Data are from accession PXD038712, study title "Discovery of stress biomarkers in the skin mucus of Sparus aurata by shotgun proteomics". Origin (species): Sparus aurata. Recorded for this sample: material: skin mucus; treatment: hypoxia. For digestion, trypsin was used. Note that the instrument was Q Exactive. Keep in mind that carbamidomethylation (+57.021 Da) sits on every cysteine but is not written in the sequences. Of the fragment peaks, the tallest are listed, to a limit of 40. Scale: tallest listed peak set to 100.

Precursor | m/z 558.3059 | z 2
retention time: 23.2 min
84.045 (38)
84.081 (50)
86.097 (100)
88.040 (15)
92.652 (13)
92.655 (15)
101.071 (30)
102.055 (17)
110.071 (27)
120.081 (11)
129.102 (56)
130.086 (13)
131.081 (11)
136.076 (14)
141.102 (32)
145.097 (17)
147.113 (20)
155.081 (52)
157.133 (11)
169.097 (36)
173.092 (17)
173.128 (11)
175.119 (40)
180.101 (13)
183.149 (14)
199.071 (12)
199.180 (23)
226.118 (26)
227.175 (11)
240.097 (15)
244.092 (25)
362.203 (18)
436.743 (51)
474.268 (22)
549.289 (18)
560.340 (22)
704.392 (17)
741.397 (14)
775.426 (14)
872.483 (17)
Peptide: ATAPAGTALSAGK
Match probability: 99%
Chemical formula: C47H82N14O17
Monoisotopic mass: 1114.5982 Da
Bond coverage: 6 of 12
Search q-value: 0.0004
Organism: Sparus aurata
Precursor neutral mass: 1114.597 Da
Annotated peaks:
84.045 (38) [?]
84.081 (50) [imm. K-17]
86.097 (100) [imm. L/I]
88.040 (15) [?]
92.652 (13) [?]
92.655 (15) [?]
101.071 (30) [?]
102.055 (17) [?]
110.071 (27) [?]
120.081 (11) [?]
129.102 (56) [y1-18]
130.086 (13) [y1-17]
131.081 (11) [?]
136.076 (14) [?]
141.102 (32) [?]
145.097 (17) [a2]
147.113 (20) [y1]
155.081 (52) [b2-18]
157.133 (11) [?]
169.097 (36) [?]
173.092 (17) [b2]
173.128 (11) [?]
175.119 (40) [?]
180.101 (13) [?]
183.149 (14) [?]
199.071 (12) [?]
199.180 (23) [?]
226.118 (26) [b3-18]
227.175 (11) [?]
240.097 (15) [?]
244.092 (25) [?]
362.203 (18) [y4]
436.743 (51) [y10^2]
474.268 (22) [?]
549.289 (18) [?]
560.340 (22) [?]
704.392 (17) [y8]
741.397 (14) [?]
775.426 (14) [y9]
872.483 (17) [y10]